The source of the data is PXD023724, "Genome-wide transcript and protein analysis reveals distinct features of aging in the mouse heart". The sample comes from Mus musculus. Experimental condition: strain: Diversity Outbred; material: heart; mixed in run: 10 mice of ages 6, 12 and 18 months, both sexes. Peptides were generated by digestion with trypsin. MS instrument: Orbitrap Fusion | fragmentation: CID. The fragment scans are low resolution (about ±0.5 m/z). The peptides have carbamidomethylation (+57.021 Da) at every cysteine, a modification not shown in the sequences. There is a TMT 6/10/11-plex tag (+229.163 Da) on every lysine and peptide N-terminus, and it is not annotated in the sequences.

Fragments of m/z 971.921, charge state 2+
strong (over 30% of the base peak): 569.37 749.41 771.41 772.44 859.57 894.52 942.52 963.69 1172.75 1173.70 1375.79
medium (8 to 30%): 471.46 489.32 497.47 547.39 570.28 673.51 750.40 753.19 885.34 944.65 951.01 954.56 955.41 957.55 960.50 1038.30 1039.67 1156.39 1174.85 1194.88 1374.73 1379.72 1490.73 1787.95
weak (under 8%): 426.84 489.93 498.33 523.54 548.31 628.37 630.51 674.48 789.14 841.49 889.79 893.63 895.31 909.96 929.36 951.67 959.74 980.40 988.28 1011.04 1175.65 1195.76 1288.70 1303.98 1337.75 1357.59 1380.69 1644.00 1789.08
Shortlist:
1. AMDSDWFAQNYMGR plus a sodium ion in place of a proton (+21.982 Da), site not determined (0.40)
2. something unlisted (0.60)
Assignments: {"569.37": "b3+", "570.28": "b3+ isotope", "628.37": "a4+", "771.41": "b5+", "772.44": "b5+ isotope", "957.55": "b6+", "1172.75": "y9+", "1175.65": "b8+", "1357.59": "y11-NH3+", "1374.73": "y11+"}